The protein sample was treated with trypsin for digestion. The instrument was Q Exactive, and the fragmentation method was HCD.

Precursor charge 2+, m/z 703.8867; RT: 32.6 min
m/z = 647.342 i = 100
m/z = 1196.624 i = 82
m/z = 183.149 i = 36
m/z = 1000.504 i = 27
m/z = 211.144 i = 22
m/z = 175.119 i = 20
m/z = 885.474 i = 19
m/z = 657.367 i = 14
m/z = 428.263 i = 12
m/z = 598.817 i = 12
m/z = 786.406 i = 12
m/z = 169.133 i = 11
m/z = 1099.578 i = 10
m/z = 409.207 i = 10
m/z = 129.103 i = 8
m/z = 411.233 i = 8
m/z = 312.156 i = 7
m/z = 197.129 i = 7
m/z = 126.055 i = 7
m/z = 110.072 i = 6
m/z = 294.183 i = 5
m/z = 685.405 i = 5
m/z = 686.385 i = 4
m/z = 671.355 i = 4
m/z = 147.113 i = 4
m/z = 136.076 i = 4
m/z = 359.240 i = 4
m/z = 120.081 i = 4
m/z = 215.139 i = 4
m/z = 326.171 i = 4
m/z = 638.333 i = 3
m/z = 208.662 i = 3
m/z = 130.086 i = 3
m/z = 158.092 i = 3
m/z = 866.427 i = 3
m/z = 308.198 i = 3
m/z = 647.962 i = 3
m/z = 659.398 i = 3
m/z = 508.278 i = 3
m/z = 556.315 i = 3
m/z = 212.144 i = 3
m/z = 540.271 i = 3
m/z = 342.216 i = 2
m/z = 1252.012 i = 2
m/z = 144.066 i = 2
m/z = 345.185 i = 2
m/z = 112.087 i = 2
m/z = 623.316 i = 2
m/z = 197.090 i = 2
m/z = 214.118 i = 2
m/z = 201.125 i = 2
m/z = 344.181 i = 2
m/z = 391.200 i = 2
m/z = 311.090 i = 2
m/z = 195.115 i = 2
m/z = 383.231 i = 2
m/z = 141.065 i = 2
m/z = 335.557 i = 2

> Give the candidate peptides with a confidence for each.
- LPPVDVETQPGVR, 0.99

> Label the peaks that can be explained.
y12++	647.342
y11	1196.624
a2	183.149
y9	1000.504
b2	211.144
y1	175.119
y8	885.474
y6	657.367
y4	428.263
y11++	598.817
y7	786.406
int PV-CO	169.133
y10	1099.578
int PPVD	409.207
y4-NH3	411.233
int PVD	312.156
int PV	197.129
int PPV	294.183
y12-H2O++	638.333
y1-NH3	158.092
b3	308.198
int PPVDV	508.278
y5	556.315
imm R-NH3	112.087

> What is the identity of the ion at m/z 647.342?
m/z 647.342: y12++, the last 12 residues (PPVDVETQPGVR), charge 2+.

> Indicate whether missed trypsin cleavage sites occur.
None were missed.

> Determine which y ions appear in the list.
y1, y4, y5, y6, y7, y8, y9, y10, y11 and y12.